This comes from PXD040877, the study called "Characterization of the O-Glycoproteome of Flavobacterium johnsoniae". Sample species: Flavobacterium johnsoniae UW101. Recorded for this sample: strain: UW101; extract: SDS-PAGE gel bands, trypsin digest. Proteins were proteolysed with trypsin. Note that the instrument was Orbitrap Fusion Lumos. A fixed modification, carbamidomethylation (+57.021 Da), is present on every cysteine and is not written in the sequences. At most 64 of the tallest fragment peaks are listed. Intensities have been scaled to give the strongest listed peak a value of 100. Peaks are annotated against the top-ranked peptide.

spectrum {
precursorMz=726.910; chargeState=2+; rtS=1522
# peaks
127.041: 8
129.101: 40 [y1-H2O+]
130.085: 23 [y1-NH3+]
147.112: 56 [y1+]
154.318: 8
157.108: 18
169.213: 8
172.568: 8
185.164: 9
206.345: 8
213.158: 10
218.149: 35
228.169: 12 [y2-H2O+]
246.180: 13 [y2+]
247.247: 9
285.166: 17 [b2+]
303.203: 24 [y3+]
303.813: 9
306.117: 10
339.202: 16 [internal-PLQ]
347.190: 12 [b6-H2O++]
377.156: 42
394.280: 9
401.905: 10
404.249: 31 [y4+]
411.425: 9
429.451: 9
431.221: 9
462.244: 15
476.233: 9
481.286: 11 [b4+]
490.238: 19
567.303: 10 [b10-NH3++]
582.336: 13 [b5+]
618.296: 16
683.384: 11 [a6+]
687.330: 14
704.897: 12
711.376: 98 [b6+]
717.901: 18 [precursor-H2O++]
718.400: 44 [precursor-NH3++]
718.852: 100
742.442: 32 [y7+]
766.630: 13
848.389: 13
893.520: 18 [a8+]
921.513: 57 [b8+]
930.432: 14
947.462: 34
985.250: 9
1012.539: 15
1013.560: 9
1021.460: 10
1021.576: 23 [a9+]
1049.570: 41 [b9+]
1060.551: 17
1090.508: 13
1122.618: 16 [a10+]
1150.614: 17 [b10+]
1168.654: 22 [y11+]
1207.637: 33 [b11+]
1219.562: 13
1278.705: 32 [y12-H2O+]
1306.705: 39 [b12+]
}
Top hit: RQPVTEPLQTGVK
P(correct): 0.99
Mods: none
Monoisotopic mass: 1451.8096 Da
Matched intensity: 57%
Observed mass: 1451.805 Da
Peptide ends: one end was not made by the enzyme
Stretches of unproven order: R1-Q2, P3-V4, P7-L8